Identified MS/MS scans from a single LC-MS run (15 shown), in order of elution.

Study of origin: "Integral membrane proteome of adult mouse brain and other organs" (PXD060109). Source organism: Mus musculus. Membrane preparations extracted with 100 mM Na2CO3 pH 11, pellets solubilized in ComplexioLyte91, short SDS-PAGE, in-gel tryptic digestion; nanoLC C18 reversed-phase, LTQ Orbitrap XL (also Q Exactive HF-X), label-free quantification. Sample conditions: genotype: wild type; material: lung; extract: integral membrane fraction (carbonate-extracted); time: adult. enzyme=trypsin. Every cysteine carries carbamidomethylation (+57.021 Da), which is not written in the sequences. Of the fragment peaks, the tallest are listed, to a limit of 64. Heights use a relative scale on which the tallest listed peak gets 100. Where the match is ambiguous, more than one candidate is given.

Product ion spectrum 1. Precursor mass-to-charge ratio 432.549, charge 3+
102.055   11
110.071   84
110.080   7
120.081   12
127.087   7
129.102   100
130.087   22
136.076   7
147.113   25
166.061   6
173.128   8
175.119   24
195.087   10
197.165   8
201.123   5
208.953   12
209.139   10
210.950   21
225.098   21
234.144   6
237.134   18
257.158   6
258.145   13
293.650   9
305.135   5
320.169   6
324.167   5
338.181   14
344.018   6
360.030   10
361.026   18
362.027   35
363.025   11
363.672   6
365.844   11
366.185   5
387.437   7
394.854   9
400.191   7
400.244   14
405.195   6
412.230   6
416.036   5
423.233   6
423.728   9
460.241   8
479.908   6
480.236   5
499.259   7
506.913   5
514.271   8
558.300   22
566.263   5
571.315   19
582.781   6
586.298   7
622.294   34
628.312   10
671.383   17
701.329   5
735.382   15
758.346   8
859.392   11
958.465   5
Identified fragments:
y1-H2O: 129.102
immonium H: 110.071
y1: 147.113
y1-NH3: 130.087
b3: 338.181
y2-NH3: 258.145
y8: 859.392
y10^3: 365.844
y5^2: 293.650
y11^3: 394.854
y7: 758.346
a2: 173.128
y5: 586.298
y4: 499.259
y3: 412.230
y2-H2O: 257.158
b3-H2O: 320.169
y11-H2O^2: 582.781
b11-H2O^2: 566.263
internal-SHV: 324.167
b2: 201.123
y9: 958.465
y6: 701.329
Rank 1: LSHVTGDSSHQK (99%)
Monoisotopic mass: 1294.6266 Da
Taxon: Mus musculus
Residues the ladder does not order: H10-Q11

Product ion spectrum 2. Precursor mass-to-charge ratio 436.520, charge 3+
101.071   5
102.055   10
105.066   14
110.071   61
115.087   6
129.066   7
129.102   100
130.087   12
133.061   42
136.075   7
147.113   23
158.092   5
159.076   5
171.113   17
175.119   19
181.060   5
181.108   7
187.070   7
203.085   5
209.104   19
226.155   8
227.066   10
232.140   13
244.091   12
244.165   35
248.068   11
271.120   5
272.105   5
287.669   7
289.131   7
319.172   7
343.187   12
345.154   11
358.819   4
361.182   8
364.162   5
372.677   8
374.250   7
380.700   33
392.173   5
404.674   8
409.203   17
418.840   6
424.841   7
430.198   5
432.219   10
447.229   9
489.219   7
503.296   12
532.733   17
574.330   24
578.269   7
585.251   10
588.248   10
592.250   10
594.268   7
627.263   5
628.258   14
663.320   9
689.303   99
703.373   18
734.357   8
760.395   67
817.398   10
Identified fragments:
y6: 689.303
y1: 175.119
y7^2: 409.203
y9^2: 532.733
y2: 232.140
b2: 244.091
y6^2: 345.154
y5: 592.250
b2-NH3: 227.066
y4: 432.219
y7: 817.398
immonium E: 102.055
y10-NH3^2: 588.248
y3: 361.182
y8^2: 489.219
y1-NH3: 158.092
immonium Q: 101.071
Rank 1: DQSCKPCAEGR (99%)
Monoisotopic mass: 1306.5394 Da
Taxon: Mus musculus
Residues the ladder does not order: D1-Q2

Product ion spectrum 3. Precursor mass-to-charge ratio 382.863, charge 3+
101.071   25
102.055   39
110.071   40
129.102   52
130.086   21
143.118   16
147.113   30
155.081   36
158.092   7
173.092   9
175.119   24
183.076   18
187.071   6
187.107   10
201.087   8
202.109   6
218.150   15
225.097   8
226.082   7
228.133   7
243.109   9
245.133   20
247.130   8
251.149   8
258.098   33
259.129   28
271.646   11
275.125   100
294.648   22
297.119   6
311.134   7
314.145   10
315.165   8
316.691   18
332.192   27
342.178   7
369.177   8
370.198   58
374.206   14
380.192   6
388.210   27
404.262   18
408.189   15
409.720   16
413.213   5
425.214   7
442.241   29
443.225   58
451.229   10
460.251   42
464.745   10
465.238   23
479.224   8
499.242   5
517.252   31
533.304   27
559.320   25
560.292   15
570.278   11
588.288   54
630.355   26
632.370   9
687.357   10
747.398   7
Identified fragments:
a1: 102.055
y4: 533.304
immonium Q: 101.071
y1: 175.119
y8-NH3^2: 465.238
y5^2: 316.691
b2-H2O: 183.076
y3: 404.262
y7^2: 409.720
y6^2: 374.206
y8-H2O^2: 464.745
a2: 173.092
y5: 632.370
b2: 201.087
b3-H2O: 311.134
y6: 747.398
y1-NH3: 158.092
Rank 1: EAQADVETKR (99%)
Monoisotopic mass: 1145.5677 Da
Taxon: Mus musculus
Residues the ladder does not order: E1-A2, T8-K9
Apparently also in the isolation window: HHLEAVQNAK (3+), giving y1 147.113, y2 218.150, b2 275.125, y3 332.192, b3 388.210, y4 460.251, b4 517.252, y5 559.320, b5 588.288, y6 630.355, b6 687.357

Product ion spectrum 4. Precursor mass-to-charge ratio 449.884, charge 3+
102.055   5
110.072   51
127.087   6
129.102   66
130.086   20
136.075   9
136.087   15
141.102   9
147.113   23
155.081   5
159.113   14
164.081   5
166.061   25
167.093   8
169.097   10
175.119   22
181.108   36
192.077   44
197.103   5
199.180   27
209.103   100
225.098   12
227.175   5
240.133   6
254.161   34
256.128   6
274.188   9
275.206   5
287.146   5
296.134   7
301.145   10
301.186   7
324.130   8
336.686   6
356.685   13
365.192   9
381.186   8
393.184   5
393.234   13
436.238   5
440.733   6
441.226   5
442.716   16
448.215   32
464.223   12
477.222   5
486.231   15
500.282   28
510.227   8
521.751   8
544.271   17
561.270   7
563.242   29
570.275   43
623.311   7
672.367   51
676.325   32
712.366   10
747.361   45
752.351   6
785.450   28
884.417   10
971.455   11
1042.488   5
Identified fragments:
b2: 209.103
immonium H: 110.072
y7: 747.361
y11^2: 570.275
a2: 181.108
y4: 448.215
y6: 676.325
y5: 563.242
y1: 175.119
y8^2: 442.716
y9^2: 486.231
b5: 464.223
internal-SH: 225.098
y9: 971.455
b6^2: 301.145
internal-PA: 169.097
y8: 884.417
internal-PA-CO: 141.102
y10^2: 521.751
internal-ASH: 296.134
y11-H2O^2: 561.270
internal-PAS: 256.128
internal-HPAS: 393.184
internal-SH-CO: 197.103
y10: 1042.488
immonium E: 102.055
y9-H2O^2: 477.222
Rank 1: AHPASHAIDGSER (99%)
Monoisotopic mass: 1346.6327 Da
Taxon: Mus musculus
Residues the ladder does not order: A1-H2, G10-E12
Apparently also in the isolation window: ILKNEGPK (2+), giving y1 147.113, b2 227.175, y3 301.186, y5 544.271, y6 672.367, y7 785.450

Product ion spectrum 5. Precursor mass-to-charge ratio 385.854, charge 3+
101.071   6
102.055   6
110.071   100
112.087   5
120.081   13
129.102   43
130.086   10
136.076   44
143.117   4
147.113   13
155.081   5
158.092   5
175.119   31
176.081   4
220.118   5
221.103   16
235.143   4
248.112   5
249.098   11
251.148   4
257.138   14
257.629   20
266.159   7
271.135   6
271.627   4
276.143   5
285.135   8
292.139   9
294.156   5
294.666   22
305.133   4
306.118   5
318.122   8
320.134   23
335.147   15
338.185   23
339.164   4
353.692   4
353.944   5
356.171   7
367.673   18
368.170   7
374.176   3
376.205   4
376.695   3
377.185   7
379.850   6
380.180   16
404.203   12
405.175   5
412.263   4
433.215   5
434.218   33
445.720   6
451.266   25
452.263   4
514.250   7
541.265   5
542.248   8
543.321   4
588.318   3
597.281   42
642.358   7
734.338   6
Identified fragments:
immonium H: 110.071
immonium Y: 136.076
y4: 597.281
y3: 434.218
y1: 175.119
y5^2: 367.673
precursor-NH3^3: 380.180
y2: 335.147
b4-H2O: 404.203
b2-NH3: 249.098
y2-NH3: 318.122
b5-NH3: 542.248
y8^2: 514.250
a1: 101.071
precursor-H2O^3: 379.850
b5-H2O^2: 271.135
y5: 734.338
y7^2: 445.720
internal-HGV: 294.156
y1-NH3: 158.092
b5-H2O: 541.265
b3-NH3: 306.118
b2-H2O: 248.112
immonium R-NH3: 112.087
b5-NH3^2: 271.627
b3-H2O: 305.133
Rank 1: QHGVHYVCR (99%)
Monoisotopic mass: 1154.5403 Da
Taxon: Mus musculus
Residues the ladder does not order: G3-V4

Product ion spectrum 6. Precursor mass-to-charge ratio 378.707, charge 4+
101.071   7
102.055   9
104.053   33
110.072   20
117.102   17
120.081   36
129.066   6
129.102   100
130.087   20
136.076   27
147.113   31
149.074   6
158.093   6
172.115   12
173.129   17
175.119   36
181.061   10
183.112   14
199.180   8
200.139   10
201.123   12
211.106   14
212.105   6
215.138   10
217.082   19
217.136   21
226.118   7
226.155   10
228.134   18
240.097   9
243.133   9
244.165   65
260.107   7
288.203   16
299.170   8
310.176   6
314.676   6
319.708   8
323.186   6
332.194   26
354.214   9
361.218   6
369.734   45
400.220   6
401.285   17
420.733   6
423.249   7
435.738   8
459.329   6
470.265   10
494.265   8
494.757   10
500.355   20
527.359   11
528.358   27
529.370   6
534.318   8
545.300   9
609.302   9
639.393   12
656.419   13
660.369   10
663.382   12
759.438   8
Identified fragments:
y1-H2O: 129.102
y1: 147.113
y1-NH3: 130.087
immonium H: 110.072
a2: 217.082
y8^2: 470.265
y6-H2O^2: 354.214
immonium E: 102.055
y9^2: 534.318
y11^3: 423.249
y7^2: 420.733
y4: 459.329
Rank 1: DESLKVDEHLAKK (90%)
Monoisotopic mass: 1510.7991 Da
Taxon: Mus musculus
Residues the ladder does not order: D1-E2, S3-L4, D7-H9, L10-K12

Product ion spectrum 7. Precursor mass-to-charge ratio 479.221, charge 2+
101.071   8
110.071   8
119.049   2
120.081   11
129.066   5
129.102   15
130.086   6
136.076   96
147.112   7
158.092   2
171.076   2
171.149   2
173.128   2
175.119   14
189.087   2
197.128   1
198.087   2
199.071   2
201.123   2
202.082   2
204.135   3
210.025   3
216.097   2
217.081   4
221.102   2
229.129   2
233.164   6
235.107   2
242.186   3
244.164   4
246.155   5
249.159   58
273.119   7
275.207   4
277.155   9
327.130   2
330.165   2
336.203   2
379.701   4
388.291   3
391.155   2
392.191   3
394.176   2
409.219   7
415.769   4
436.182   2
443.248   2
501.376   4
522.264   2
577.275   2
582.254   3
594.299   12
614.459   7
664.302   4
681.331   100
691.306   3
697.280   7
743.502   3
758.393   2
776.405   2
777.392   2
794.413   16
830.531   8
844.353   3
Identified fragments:
y1-H2O: 129.102
immonium F: 120.081
y1: 147.112
y6: 697.280
a2: 233.164
y1-NH3: 130.086
y5: 582.254
y7: 844.353
y3: 394.176
Rank 1: LFDTSSCK (90%)
Monoisotopic mass: 956.4273 Da
Taxon: Mus musculus
Residues the ladder does not order: T4-S5, S6-C7
Apparently also in the isolation window: GASEIILKK (2+), giving b2 129.066, b3 216.097, y2 275.207, y3 388.291, y4 501.376, y5 614.459, y6 743.502, y7 830.531

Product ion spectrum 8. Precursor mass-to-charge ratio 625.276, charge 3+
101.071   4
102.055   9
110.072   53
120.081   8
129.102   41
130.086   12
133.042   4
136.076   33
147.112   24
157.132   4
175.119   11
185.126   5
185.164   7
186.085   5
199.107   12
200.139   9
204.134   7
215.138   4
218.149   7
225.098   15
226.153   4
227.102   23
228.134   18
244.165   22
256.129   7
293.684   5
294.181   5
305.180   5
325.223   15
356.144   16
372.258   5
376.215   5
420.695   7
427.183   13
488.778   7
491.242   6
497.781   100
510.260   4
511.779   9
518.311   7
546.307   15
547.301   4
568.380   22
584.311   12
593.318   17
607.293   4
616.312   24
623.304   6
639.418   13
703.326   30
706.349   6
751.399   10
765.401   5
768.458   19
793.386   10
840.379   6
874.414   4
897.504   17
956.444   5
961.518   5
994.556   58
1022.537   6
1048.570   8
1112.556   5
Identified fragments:
y1-H2O: 129.102
immonium Y: 136.076
y1: 147.112
y1-NH3: 130.086
y8: 793.386
immonium E: 102.055
y2: 204.134
y7: 706.349
y9: 956.444
b2: 185.126
a2: 157.132
immonium C(cam): 133.042
Rank 1: IAEESDSGEYSCTAGIGK (90%)
Monoisotopic mass: 1872.8047 Da
Taxon: Mus musculus
Residues the ladder does not order: I1-A2, E3-E9, C12-I16

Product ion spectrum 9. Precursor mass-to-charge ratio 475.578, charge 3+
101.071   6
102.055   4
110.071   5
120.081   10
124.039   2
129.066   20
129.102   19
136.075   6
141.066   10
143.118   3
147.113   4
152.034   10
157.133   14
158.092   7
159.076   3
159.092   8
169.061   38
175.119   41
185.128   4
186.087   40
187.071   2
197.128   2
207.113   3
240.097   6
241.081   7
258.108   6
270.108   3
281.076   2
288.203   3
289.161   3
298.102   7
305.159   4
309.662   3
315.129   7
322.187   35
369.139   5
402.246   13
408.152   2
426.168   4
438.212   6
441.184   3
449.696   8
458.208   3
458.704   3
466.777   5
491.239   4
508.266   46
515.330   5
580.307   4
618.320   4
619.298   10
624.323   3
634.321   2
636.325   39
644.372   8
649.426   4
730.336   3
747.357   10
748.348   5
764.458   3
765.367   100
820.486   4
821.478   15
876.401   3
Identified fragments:
y1: 175.119
y3: 402.246
y5: 644.372
y1-NH3: 158.092
immonium Y: 136.075
y4: 515.330
immonium E: 102.055
y2: 289.161
b5: 634.321
Rank 1: LKDNYM[+15.9949]EILNR (90%)
Monoisotopic mass: 1423.7130 Da
Residues the ladder does not order: L1-Y5
Apparently also in the isolation window: GQEQWFR (2+), giving b2 186.087, b3 315.129, y2 322.187, y3 508.266, y4 636.325, y5 765.367

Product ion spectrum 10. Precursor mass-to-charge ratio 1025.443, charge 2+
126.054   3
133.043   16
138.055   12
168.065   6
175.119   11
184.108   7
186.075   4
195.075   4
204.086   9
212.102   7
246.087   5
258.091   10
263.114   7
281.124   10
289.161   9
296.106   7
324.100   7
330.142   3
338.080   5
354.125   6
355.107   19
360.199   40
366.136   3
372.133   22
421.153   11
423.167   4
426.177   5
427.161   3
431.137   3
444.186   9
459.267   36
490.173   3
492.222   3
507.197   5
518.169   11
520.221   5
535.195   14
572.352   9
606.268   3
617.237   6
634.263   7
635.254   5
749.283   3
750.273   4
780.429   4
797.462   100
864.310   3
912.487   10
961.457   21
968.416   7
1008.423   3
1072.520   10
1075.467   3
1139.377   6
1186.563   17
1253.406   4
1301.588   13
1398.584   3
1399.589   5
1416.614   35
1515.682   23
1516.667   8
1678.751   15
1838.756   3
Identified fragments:
y7: 797.462
y3: 360.199
y4: 459.267
y12: 1416.614
y13: 1515.682
b3: 372.133
b3-NH3: 355.107
y10: 1186.563
immonium C(cam): 133.043
y14: 1678.751
b4: 535.195
y11: 1301.588
y1: 175.119
b4-NH3: 518.169
internal-PCY: 421.153
y9: 1072.520
internal-PC: 258.091
y8: 912.487
y5: 572.352
y2: 289.161
internal-CY-CO: 296.106
b5: 634.263
b2: 212.102
internal-CY: 324.100
a2: 184.108
y16^2: 968.416
b3-H2O: 354.125
b5-NH3: 617.237
internal-PCYV: 520.221
a4: 507.197
y12-NH3: 1399.589
y7-NH3: 780.429
internal-PCYVDD: 750.273
b2-NH3: 195.075
b10: 1253.406
internal-CYV: 423.167
a5: 606.268
b7: 864.310
Rank 1: NPCYVDDNCDPQIVANR (99%)
Monoisotopic mass: 2048.8680 Da
Taxon: Mus musculus
Residues the ladder does not order: P11-Q12

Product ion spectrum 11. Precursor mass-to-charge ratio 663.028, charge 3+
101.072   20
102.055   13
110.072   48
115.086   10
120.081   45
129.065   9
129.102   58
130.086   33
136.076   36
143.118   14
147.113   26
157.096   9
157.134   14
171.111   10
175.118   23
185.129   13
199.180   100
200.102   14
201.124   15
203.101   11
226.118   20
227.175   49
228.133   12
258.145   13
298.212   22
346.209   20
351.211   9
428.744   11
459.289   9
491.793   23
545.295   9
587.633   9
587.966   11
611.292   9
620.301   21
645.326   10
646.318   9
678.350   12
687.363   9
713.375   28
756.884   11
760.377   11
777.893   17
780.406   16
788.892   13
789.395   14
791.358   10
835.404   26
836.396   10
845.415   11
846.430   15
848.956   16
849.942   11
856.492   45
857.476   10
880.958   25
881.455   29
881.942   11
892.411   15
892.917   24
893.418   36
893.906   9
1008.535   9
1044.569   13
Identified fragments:
a2: 199.180
y1-H2O: 129.102
b2: 227.175
immonium H: 110.072
immonium F: 120.081
y1-NH3: 130.086
y16^2+i: 881.455
y1: 147.113
y16^2: 880.958
b3: 298.212
immonium Q: 101.072
y3: 346.209
y16-CH4SO^2: 848.956
y14^2+i: 789.395
immonium E: 102.055
y2-NH3: 258.145
y14^2: 788.892
y13^2: 760.377
y16^3+i: 587.966
y4: 459.289
y16^3: 587.633
Rank 1: IIALGHSGFEM[+15.9949]DKLIAQK (90%)
Monoisotopic mass: 1986.0608 Da
Residues the ladder does not order: H6-L14, A16-Q17

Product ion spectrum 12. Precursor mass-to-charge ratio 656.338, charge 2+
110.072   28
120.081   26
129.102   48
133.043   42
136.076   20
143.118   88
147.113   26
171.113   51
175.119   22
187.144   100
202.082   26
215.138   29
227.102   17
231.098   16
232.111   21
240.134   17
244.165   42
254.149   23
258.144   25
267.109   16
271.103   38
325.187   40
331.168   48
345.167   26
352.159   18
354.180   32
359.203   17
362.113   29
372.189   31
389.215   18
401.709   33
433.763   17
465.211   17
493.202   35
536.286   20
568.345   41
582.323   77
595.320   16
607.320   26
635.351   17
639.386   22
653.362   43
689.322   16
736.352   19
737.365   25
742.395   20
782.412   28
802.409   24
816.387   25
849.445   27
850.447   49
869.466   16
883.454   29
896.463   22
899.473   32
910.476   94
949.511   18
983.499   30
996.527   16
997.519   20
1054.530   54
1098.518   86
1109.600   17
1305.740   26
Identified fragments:
y8: 910.476
y10: 1054.530
immonium F: 120.081
b3: 258.144
y1: 175.119
immonium Y: 136.076
b3-H2O: 240.134
y5: 595.320
Rank 1: GTVGSPAFSIYGR (99%)
Monoisotopic mass: 1310.6619 Da
Taxon: Mus musculus
Residues the ladder does not order: G1-V3, G4-S5, P6-F8, S9-G12
Apparently also in the isolation window: TLDSGGFYISPR (2+), giving b2 215.138, y3 359.203, y5 635.351, y6 782.412, y8 896.463, y9 983.499, y10 1098.518

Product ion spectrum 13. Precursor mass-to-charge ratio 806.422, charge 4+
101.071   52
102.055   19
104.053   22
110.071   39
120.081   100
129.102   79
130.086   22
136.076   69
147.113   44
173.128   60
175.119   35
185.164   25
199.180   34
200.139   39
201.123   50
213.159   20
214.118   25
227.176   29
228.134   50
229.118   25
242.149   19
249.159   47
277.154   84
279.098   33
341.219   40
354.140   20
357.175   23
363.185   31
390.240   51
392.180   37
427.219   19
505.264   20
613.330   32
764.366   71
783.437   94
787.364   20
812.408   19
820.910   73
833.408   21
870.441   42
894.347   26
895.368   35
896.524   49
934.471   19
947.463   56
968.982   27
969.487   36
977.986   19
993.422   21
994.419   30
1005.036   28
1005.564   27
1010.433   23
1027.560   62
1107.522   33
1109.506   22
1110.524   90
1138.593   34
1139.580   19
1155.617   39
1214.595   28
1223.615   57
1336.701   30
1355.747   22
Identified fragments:
y7: 783.437
y1-H2O: 129.102
b15^2: 820.910
b14^2: 764.366
y9: 1027.560
a2: 173.128
immonium Q: 101.071
b2: 201.123
internal-VQ: 228.134
y8: 896.524
y1: 147.113
b16^2: 870.441
internal-IVQ: 341.219
internal-VQ-CO: 200.139
immonium H: 110.071
y10: 1155.617
b18-H2O^2+i: 969.487
y10-NH3: 1138.593
y5: 613.330
y3: 363.185
b11: 1214.595
y18^2: 1005.036
b18-H2O^2: 968.982
internal-LD: 229.118
internal-IV-CO: 185.164
y1-NH3: 130.086
y12: 1355.747
immonium M: 104.053
b7: 787.364
internal-IV: 213.159
internal-LQ: 242.149
immonium E: 102.055
b18^2: 977.986
b4-NH3: 427.219
b17^2: 934.471
Rank 1: SLDKNNDGKIEPSEIVQSLQMLGLHISEK (99%)
Monoisotopic mass: 3221.6602 Da
Taxon: Mus musculus
Residues the ladder does not order: S1-L2, D3-D7, G8-E11, P12-E14, G23-L24, H25-I26, S27-E28

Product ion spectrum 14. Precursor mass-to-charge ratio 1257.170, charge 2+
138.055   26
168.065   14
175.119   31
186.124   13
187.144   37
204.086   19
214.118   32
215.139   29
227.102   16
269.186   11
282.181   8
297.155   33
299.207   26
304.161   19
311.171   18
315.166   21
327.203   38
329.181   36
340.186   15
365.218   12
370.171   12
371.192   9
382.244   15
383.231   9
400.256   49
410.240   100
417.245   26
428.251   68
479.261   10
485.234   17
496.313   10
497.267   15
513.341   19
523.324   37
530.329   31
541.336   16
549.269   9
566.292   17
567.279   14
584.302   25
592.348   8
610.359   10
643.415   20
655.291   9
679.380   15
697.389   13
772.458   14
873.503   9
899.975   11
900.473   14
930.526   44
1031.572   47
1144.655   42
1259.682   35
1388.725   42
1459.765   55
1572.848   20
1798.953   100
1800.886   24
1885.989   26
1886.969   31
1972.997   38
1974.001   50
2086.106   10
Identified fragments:
y16: 1798.953
b5-H2O: 410.240
b5: 428.251
y13: 1459.765
y18+i: 1974.001
a5: 400.256
y9: 1031.572
y8: 930.526
y10: 1144.655
y12: 1388.725
internal-IGGV: 327.203
y18: 1972.997
b6-H2O: 523.324
a2: 187.144
b4: 329.181
y11: 1259.682
internal-GGV: 214.118
y4: 530.329
y1: 175.119
b2: 215.139
y17: 1885.989
y3: 417.245
y14: 1572.848
y5: 643.415
a6: 513.341
y2: 304.161
b4-H2O: 311.171
b6: 541.336
internal-PE: 227.102
internal-PEL: 340.186
y6: 772.458
y16^2+i: 900.473
b8-H2O: 697.389
y16^2: 899.975
y19: 2086.106
b7-H2O: 610.359
internal-PELAED: 655.291
y7: 873.503
Rank 1: TIGGVISSPELAEDLTGTEILLER (99%)
Monoisotopic mass: 2512.3272 Da
Taxon: Mus musculus
Residues the ladder does not order: T1-I2, P9-E10

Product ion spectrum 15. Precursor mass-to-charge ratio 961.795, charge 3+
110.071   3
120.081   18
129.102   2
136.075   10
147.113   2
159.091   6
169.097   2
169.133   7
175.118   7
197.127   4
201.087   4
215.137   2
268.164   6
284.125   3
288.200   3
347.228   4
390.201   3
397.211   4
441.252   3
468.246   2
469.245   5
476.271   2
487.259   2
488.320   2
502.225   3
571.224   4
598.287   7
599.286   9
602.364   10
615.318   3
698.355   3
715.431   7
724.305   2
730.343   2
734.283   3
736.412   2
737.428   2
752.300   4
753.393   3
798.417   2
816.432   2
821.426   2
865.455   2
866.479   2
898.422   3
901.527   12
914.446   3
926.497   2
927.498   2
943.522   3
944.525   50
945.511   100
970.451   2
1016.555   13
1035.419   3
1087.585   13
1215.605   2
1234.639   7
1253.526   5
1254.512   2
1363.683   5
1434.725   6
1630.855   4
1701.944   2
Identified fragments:
immonium F: 120.081
y9: 1087.585
y8: 1016.555
y7: 901.527
y5: 602.364
immonium Y: 136.075
y1: 175.118
y10: 1234.639
y12: 1434.725
internal-APV: 268.164
immonium W: 159.091
b13: 1253.526
y11: 1363.683
y14: 1630.855
b8: 752.300
b7-H2O: 571.224
y2: 288.200
b8-H2O: 734.283
b11: 1035.419
internal-PDAFA: 502.225
internal-PDA: 284.125
a8: 724.305
y4: 488.320
Rank 1: GGCGSGLYPDAFAPVAEFADWINSIIR (99%)
Monoisotopic mass: 2882.3698 Da
Taxon: Mus musculus
Residues the ladder does not order: G1-Y8, P9-A11, F12-A13, P14-V15, W21-I22, S24-I25